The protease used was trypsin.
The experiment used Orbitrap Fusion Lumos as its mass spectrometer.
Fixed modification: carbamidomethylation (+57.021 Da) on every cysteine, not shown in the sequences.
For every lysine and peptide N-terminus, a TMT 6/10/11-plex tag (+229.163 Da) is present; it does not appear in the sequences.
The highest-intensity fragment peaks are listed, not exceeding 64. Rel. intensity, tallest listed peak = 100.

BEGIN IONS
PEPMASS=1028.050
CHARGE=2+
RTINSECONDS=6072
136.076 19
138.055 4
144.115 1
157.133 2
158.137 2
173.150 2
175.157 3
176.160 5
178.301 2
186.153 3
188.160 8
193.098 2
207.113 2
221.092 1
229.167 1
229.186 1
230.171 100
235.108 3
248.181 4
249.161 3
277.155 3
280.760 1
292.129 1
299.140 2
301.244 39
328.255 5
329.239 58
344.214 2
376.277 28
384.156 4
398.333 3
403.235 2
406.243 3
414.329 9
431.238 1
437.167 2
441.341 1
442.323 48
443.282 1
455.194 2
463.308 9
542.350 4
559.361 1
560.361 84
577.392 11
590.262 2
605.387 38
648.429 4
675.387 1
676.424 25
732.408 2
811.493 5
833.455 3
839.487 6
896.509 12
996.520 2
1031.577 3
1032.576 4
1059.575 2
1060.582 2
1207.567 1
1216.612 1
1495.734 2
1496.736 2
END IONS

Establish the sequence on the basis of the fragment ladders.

For the precursor at m/z 1028.050 in charge state 2+, the neutral mass is 2054.085 Da.

y ions in order from the C-terminus, measured from water plus a proton (19.018):
y1 376.277: +357.259 = K(+229.16)
y2 463.308: +87.031 = S
y3 560.361: +97.053 = P
y4 675.387: +115.026 = D
y5 732.408: +57.021 = G
y6 833.455: +101.047 = T
y7 996.520: +163.065 = Y
y9 1216.612: +220.092 = a gap consistent with G + Y
MH+ minus the last y ion: 838.48 = a stretch of undetermined residues

In the b series, reading runs from the N-terminus and begins at a proton (1.007):
b1 329.239: +328.232 = V with the terminal +229.16
b2 442.323: +113.084 = L/I
b3 605.387: +163.064 = Y
b4 676.424: +71.037 = A
b5 839.487: +163.063 = Y
b6 896.509: +57.022 = G
b7 1059.575: +163.066 = Y
b(n) 1495.734: +436.159 = a stretch of undetermined residues
(MH+ - H2O) less the final b ion: 541.35 = a stretch of undetermined residues

The peptide assignment is VLYAYGYYTGDPSK, for which the calculated mass is 2054.077 Da. The masses do not tell L from I, so that choice is not read from the ladders.

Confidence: firm, 99%
Marked peaks:
136.076 → immonium Y
193.098 → int YG-CO
207.113 → int YA-CO
221.092 → int YG
230.171 → intact tag
235.108 → int YA
249.161 → int LY-CO
277.155 → int LY
292.129 → int AYG
301.244 → a1
329.239 → b1
376.277 → y1
384.156 → int YGY
414.329 → a2
437.167 → int YTGD
442.323 → b2
455.194 → int YAYG
463.308 → y2
542.350 → y3-H2O
560.361 → y3
577.392 → a3
605.387 → b3
648.429 → a4
675.387 → y4
676.424 → b4
732.408 → y5
811.493 → a5
833.455 → y6
839.487 → b5
896.509 → b6
996.520 → y7
1031.577 → a7
1032.576 → a7 13C
1059.575 → b7
1060.582 → b7 13C
1216.612 → y9
1495.734 → b11
1496.736 → b11 13C